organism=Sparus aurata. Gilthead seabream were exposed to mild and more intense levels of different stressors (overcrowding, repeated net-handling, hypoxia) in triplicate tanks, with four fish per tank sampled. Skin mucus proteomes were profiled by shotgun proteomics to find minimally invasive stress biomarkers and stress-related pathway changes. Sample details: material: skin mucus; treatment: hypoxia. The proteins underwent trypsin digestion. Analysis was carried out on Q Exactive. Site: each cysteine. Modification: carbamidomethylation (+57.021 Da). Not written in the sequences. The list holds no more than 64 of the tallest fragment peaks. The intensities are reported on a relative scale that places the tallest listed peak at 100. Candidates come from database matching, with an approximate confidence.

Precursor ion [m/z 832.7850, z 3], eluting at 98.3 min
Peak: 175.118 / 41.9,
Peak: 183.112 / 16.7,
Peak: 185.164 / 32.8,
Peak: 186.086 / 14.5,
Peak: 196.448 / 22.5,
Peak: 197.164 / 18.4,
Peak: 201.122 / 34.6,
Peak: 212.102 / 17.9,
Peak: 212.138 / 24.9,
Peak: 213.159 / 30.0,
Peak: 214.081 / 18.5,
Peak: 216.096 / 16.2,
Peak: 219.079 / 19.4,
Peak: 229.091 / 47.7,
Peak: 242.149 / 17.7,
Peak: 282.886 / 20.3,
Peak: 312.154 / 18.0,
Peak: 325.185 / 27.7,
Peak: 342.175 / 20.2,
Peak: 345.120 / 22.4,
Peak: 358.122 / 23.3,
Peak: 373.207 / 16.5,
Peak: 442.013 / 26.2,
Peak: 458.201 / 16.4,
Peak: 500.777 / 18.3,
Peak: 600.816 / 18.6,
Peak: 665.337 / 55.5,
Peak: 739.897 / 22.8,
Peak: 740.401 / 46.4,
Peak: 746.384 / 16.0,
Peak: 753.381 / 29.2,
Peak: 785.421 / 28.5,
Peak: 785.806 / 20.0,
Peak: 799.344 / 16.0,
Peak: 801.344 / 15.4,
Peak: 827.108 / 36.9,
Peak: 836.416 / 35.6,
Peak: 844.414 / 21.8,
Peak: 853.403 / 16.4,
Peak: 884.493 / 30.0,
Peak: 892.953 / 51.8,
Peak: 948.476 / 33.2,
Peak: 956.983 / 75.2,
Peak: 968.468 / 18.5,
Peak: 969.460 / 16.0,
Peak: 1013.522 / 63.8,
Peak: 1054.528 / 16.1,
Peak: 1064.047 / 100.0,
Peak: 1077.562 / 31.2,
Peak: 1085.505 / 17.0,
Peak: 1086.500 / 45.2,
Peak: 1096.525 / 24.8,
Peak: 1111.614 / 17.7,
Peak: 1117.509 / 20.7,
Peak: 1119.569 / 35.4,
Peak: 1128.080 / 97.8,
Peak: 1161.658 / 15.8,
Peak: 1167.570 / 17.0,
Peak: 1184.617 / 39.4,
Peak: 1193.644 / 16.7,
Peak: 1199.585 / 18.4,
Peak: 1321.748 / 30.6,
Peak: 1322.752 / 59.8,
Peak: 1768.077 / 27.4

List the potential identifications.
#1 KIQTLQLQVDEAEERELAVQR (very high)

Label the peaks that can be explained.
175.118 (y1); 242.149 (internal IQ); 500.777 (y8²⁺); 600.816 (y10²⁺); 665.337 (y11²⁺); 739.897 (b13-H2O²⁺); 827.108 (parent-NH3³⁺); 836.416 (y14²⁺); 892.953 (y15²⁺); 948.476 (y16-NH3²⁺); 956.983 (y16²⁺); 1013.522 (y17²⁺); 1064.047 (y18²⁺); 1119.569 (y19-NH3²⁺); 1128.080 (y19²⁺); 1184.617 (y20²⁺)